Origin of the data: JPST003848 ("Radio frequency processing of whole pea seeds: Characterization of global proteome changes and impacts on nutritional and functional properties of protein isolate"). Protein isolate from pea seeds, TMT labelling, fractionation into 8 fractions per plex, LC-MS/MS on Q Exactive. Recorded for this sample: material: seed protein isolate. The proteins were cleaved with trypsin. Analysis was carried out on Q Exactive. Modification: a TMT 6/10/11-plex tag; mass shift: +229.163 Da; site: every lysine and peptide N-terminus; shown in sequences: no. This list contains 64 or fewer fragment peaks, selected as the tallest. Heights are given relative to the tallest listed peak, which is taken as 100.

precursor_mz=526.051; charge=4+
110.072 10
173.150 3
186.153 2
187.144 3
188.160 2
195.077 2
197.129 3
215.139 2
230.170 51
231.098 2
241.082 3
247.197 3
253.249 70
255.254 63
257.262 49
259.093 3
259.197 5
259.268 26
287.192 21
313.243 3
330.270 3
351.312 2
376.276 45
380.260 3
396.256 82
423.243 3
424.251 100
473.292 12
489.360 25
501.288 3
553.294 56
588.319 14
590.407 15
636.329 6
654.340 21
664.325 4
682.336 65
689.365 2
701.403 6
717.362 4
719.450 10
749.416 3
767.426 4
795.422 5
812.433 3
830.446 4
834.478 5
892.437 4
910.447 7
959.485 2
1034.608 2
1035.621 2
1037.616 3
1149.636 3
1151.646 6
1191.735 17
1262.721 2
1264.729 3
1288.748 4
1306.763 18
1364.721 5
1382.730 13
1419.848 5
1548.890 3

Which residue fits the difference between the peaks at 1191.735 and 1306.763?
Difference 115.028, in line with aspartate (D) (residue mass 115.027).

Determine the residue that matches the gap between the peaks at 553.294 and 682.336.
gap=129.042; residue=glutamate (E); residue mass=129.043

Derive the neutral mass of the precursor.
Using (m/z − 1.00728) × 4, the mass is 2100.175 Da.

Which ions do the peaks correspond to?
- 376.276: y1
- 489.360: y2
- 590.407: y3
- 719.450: y4
- 834.478: y5
- 1191.735: y6
- 1306.763: y7
- 1419.848: y8
- 1548.890: y9
- 287.192: b1
- 424.251: b2
- 553.294: b3
- 682.336: b4
- 795.422: b5
- 910.447: b6
- 423.243: b7^3
- 1382.730: b8
- 1288.748: y7-H2O
- 664.325: b4-H2O
- 892.437: b6-H2O
- 1364.721: b8-H2O
- 259.197: a1
- 396.256: a2
- 654.340: a4
- 767.426: a5
- 187.144: int TL-CO
- 197.129: int TL-H2O
- 215.139: int TL
- 231.098: int ET
- 241.082: int EE-H2O
- 259.093: int EE
- 473.292: int DK
- 588.319: int DKD
- 701.403: int IDKD
- 717.362: int DKDE
- 110.072: immonium H
- 230.170: whole tag

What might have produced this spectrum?
GHEEIDKDETLK
Confidence in the match: 99%
Next best: n/a

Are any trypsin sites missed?
Cleavage did not occur after K7; the total is 1.